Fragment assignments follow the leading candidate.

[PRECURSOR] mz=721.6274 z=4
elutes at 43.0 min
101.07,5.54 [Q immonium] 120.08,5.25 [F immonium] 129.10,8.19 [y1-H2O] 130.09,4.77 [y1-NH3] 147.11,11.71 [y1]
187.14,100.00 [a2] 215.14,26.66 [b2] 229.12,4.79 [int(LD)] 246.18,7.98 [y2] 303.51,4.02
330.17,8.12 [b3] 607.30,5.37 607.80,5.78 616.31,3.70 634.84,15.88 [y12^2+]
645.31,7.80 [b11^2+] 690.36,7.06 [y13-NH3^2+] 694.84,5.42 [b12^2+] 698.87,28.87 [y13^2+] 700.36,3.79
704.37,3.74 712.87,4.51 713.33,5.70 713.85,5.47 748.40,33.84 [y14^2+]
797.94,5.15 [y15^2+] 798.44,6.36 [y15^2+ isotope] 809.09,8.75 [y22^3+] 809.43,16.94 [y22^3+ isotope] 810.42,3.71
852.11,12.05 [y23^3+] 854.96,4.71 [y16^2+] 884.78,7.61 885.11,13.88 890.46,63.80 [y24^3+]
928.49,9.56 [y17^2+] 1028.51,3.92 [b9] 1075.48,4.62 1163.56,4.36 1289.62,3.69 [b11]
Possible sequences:
1. TLDEGQRVEFNVVQGNRGPQAENVVK | 0.90
Chemical formula: C122H199N39O42
Calculated mass: 2882.4635 Da
Precursor mass error: +5.9 ppm
Intensity explained: 85%
Cleavages seen: 11 of 25
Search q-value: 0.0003
Source protein: Cold-shock protein (KB449_26725, A0ABT6TNZ9)
Position in protein: 41-66
Measured neutral mass: 2882.480 Da
Order taken from the database: T1-L2, G5-E9, G15-V24

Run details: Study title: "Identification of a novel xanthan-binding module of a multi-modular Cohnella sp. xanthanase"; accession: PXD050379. The sample was sourced from Cohnella sp. Conditions of this sample: strain: 56 VKM B-36720; genome: JAZDQE000000000; material: culture supernatant (secretome); extract: in-gel tryptic digest. Protease for the digest: trypsin. Setup: Q Exactive HF, HCD.